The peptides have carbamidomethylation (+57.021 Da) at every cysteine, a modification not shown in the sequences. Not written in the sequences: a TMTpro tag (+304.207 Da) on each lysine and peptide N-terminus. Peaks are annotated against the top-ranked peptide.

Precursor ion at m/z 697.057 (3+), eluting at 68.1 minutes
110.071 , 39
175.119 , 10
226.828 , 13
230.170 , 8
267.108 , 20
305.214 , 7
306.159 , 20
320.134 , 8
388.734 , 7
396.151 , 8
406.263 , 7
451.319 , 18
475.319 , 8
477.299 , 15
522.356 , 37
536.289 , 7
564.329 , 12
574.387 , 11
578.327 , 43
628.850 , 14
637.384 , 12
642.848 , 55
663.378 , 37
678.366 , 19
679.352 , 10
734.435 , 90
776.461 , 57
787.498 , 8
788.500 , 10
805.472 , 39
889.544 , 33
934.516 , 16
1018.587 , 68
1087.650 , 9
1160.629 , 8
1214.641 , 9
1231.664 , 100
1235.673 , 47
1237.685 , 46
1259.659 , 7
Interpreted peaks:
m/z 734.435: y4
m/z 1018.587: b6
m/z 776.461: b4
m/z 642.848: b8^2
m/z 578.327: b7^2
m/z 110.071: immonium H
m/z 805.472: y5
m/z 663.378: b3
m/z 522.356: y2
m/z 889.544: b5
m/z 267.108: int EH
m/z 678.366: b9^2
m/z 451.319: y1
m/z 934.516: y6
m/z 477.299: b2
m/z 637.384: y3
m/z 396.151: int EHE
m/z 406.263: b1
m/z 536.289: y7^2
m/z 305.214: whole tag
Best hit: TAWLLEHEAPDAK
Chance of being right: 99%
Elemental formula: C83[13C]14H151N19[15N]4O27
Share of listed intensity explained: 63%
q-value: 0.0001
Stretches of unproven order: none

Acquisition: Cleaved with trypsin. Run on Orbitrap Fusion Lumos.